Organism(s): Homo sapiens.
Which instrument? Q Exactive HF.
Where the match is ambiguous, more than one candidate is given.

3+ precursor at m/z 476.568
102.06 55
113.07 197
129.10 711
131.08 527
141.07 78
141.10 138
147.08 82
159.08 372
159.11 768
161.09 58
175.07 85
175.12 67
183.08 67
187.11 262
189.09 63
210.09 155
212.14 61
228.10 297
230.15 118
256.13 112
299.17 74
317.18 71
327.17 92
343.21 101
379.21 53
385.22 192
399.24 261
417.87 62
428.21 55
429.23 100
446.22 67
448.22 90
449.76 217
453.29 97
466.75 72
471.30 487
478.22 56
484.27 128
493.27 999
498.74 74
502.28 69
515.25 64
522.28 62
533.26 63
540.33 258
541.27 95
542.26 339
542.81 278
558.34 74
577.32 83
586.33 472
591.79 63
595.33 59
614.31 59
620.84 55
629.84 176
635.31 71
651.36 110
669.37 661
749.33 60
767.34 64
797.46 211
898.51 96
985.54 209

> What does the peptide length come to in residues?
It has 13 residues.

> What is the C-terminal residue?
Lysine, written K.

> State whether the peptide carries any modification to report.
Yes, report phosphorylation on S9.

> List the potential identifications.
ASSVSTKES[Phospho]PARK - very strong

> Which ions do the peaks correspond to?
102.06 [imm(E)]; 129.10 [y(1)-H2O]; 131.08 [a(2)]; 141.07 [b(2)-H2O]; 147.08 [internal SS-CO]; 159.08 [b(2)]; 159.11 [internal SV-CO]; 161.09 [internal ST-CO]; 175.07 [internal SS]; 187.11 [internal SV]; 189.09 [internal ST]; 212.14 [internal TK-H2O]; 228.10 [b(3)-H2O]; 230.15 [internal TK]; 299.17 [internal STK-H2O]; 317.18 [internal STK]; 327.17 [b(4)-H2O]; 399.24 [y(7)-H3PO4++]; 446.22 [internal STKE]; 448.22 [y(7)++]; 449.76 [y(8)-H3PO4++]; 453.29 [y(4)-H2O]; 471.30 [y(4)]; 493.27 [y(9)-H3PO4++]; 498.74 [y(8)++]; 515.25 [b(6)-H2O]; 533.26 [b(6)]; 540.33 [y(5)-H3PO4]; 542.26 [y(9)++]; 542.81 [y(10)-H3PO4++]; 586.33 [y(11)-H3PO4++]; 591.79 [y(10)++]; 629.84 [y(12)-H3PO4++]; 635.31 [y(11)++]; 669.37 [y(6)-H3PO4]; 749.33 [y(6)-H2O]; 767.34 [y(6)]; 797.46 [y(7)-H3PO4]; 898.51 [y(8)-H3PO4]; 985.54 [y(9)-H3PO4]

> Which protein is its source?
Treacle protein (TCOF1, Q13428), residues 225 to 237.

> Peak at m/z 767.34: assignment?
That's y(6) at m/z 767.34, in other words the last 6 residues (ESPARK), charge 1+.